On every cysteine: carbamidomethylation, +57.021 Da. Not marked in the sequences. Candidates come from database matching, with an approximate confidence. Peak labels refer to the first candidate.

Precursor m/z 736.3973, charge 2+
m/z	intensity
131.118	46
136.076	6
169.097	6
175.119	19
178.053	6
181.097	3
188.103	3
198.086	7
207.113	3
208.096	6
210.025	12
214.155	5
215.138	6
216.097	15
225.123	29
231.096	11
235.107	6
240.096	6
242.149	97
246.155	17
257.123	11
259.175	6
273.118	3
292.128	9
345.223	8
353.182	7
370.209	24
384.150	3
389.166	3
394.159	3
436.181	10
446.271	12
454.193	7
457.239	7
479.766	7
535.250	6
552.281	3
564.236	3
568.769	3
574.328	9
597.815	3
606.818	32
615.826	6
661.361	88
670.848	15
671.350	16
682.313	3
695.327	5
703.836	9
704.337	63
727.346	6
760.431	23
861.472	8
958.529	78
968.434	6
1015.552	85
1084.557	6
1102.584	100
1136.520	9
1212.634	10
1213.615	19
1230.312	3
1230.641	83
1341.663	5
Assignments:
1102.584 y11
242.149 b2
661.361 y6
1015.552 y10
1230.641 y12
958.529 y9
606.818 y12-H2O(2+)
225.123 b2-NH3
370.209 b3
760.431 y7
1213.615 y12-NH3
175.119 y1
246.155 y2
671.350 y13-H2O(2+) isotope
216.097 internal QS
670.848 y13-H2O(2+)
446.271 y4
257.123 internal QQ
1212.634 y12-H2O
574.328 y5
861.472 y8
345.223 y3
479.766 y9(2+)
353.182 b3-NH3
457.239 b4
198.086 internal QS-H2O
615.826 y12(2+)
214.155 a2
1341.663 y13-NH3
695.327 b7-NH3
273.118 internal QSG
188.103 internal QS-CO
Putative peptide: LQQSGPTVSQTVAR
Confidence: firm
Calculated mass: 1470.7791 Da
Explained intensity: 75%
Bond coverage: 12 of 13
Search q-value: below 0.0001
Protein match: Mn-dependent transcriptional regulator (RAM_12290, A0A9R0U7T5)
Precursor neutral mass: 1470.780 Da
Stretches of unproven order: L1-Q2

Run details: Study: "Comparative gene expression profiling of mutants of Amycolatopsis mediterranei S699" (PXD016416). Taxon: Amycolatopsis mediterranei S699. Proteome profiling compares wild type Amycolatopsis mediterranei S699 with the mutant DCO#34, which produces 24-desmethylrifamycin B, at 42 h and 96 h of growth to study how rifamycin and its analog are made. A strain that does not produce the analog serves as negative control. Recorded for this sample: material: cells. Proteolytic enzyme: trypsin. Source instrument: Q Exactive.